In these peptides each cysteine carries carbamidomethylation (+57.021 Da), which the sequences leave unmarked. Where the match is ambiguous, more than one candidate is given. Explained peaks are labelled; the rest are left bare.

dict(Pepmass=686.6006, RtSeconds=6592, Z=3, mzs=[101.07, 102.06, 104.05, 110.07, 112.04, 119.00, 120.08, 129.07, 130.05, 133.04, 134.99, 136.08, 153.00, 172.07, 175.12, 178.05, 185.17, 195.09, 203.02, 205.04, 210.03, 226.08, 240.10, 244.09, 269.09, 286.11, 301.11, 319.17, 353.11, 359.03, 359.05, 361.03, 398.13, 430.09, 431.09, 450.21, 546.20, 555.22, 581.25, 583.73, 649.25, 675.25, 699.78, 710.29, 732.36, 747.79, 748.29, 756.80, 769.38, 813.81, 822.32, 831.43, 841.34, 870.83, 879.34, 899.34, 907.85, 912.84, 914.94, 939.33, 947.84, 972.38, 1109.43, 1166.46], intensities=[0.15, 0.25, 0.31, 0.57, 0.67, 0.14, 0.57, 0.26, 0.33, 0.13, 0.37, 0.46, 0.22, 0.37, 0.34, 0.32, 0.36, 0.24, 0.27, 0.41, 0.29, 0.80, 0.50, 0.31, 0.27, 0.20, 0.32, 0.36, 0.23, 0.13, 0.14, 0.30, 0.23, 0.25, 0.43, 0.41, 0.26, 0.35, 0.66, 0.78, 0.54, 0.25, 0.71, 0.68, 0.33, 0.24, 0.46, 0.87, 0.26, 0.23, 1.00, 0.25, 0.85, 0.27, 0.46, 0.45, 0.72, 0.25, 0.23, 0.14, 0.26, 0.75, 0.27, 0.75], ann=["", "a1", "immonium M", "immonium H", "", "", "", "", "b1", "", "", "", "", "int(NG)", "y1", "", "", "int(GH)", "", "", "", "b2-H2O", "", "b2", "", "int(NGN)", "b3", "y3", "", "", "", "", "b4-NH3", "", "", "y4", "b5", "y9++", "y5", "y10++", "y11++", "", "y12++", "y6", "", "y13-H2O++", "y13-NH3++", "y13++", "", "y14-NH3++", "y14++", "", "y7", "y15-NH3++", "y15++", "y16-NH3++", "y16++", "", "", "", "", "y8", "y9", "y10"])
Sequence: (+42.01)-SNGNMNTMGHMMEMMGSR, 0.99
Molecular formula: C77H128N26O28S6
Calculated mass: 2056.7716 Da
Bonds covered: 16 of 17
Source protein: Cyclic AMP-responsive element-binding protein 5 (CREB5, Q02930)
Protein positions: 248-265
Stretches of unproven order: G16-S17

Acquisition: Origin (species): Homo sapiens. Experimental condition: strain: U2OS; material: cells; method: Q Exactive HF. Tandem mass spectra were obtained by HCD.